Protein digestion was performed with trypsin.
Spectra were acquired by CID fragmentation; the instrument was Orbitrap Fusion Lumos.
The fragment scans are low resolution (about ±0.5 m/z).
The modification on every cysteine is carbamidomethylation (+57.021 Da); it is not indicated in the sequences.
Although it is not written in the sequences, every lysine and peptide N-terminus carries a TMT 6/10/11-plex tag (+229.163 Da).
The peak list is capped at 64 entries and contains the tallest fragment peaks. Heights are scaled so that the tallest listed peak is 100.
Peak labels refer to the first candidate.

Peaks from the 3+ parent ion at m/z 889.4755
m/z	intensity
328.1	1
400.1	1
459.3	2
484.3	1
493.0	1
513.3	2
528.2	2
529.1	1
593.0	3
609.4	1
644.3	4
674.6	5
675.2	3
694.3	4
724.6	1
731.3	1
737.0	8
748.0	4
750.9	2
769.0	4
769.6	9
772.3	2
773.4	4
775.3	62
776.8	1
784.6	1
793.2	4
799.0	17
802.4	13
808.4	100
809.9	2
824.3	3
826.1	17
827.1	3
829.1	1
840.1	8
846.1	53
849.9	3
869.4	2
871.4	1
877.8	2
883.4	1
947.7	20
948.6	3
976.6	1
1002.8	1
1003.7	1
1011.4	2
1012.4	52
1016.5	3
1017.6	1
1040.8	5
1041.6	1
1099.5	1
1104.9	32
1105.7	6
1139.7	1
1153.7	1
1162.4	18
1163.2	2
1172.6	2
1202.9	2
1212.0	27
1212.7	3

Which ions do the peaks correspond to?
459.3 (y4) | 644.3 (y6) | 773.4 (y7) | 1016.5 (y9) | 513.3 (b3) | 674.6 (b11^2) | 748.0 (b12^2) | 826.1 (b13^2) | 947.7 (b15^2) | 1012.4 (b16^2) | 1040.8 (b17^2) | 1104.9 (b18^2) | 1162.4 (b19^2) | 1212.0 (b20^2) | 1017.6 (y9 iso1)

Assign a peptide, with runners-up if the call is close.
VALTGLTVAEYFRDQEGQDVLL
Posterior probability: 0.99

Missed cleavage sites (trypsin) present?
Number missed: 1, directly after R13.

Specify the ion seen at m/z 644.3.
m/z 644.3 is assigned as y6, that is, the last 6 residues (GQDVLL), charge 1+.

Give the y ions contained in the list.
y4, y6, y7 and y9.